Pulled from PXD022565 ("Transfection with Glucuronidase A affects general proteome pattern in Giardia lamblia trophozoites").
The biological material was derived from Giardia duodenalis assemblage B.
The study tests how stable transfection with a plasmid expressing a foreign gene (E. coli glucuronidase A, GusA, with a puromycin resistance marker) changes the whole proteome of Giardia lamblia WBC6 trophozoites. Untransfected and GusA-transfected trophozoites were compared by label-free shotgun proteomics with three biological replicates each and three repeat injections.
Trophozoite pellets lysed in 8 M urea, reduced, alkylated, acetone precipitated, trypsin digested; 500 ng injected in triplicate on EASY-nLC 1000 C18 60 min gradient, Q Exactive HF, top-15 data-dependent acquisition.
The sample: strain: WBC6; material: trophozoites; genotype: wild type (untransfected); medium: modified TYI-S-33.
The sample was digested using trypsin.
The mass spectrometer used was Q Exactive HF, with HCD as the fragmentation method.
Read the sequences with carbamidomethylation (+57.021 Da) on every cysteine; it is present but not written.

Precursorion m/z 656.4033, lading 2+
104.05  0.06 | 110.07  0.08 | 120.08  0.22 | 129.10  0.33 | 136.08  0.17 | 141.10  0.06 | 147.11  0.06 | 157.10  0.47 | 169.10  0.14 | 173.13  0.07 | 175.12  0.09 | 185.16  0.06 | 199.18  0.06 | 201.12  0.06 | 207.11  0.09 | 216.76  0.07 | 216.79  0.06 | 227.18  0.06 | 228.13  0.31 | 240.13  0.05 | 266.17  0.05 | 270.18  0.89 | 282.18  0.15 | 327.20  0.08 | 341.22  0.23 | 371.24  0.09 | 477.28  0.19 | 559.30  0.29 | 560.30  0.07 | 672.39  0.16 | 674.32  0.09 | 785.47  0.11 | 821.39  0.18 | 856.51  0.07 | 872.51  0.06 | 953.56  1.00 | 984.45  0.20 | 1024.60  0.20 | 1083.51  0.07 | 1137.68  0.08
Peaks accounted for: y1 +R (175.12), y8 (872.51), b4 (341.22), b12 (1137.68), y9-18^2 (477.28), a2 (185.16)
Proposed peptide: VLAGVVAELIATR
Reliability: high, 90%
Monoisotopic mass: 1310.7922 Da
Error: -0.1 ppm
Explained intensity: 10%
Bonds covered: 3 of 12
Neutral mass: 1310.792 Da
Apparently also in the isolation window: INVYFNEAAGGR, charge 2, m/z 655.83; its peaks: b2 (228.13), b3 (327.20), y7 (674.32), y8 (821.39), y9 (984.45)